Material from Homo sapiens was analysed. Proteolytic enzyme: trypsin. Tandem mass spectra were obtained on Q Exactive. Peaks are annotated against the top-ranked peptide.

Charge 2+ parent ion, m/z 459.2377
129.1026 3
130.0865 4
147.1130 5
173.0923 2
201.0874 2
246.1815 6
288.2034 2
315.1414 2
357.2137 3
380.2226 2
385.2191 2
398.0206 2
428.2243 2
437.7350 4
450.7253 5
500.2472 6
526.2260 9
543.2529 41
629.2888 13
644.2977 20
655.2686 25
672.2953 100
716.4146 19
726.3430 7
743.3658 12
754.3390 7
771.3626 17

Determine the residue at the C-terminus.
Lysine, written K.

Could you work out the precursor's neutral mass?
916.461 Da [(m/z − 1.00728) × 2].

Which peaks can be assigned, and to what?
  147.1130 y1
  246.1815 y2
  380.2226 y6(2+)
  315.1414 b2
  428.2243 b3
  543.2529 b4
  672.2953 b5
  771.3626 b6
  129.1026 y1-H2O
  130.0865 y1-NH3
  357.2137 y3-H2O
  526.2260 b4-NH3
  655.2686 b5-NH3
  754.3390 b6-NH3
  644.2977 a5
  743.3658 a6
  450.7253 prec-NH3(2+)
  385.2191 int. RLD

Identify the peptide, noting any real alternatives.
[+43.0058]-DRLDEVK (high)

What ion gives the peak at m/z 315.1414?
It is b2 at m/z 315.1414: the first 2 residues (DR), charge 1+.

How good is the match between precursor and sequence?
Error in ppm: -0.6 (calculated m/z 459.2380).

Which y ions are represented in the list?
y1, y2 and y6.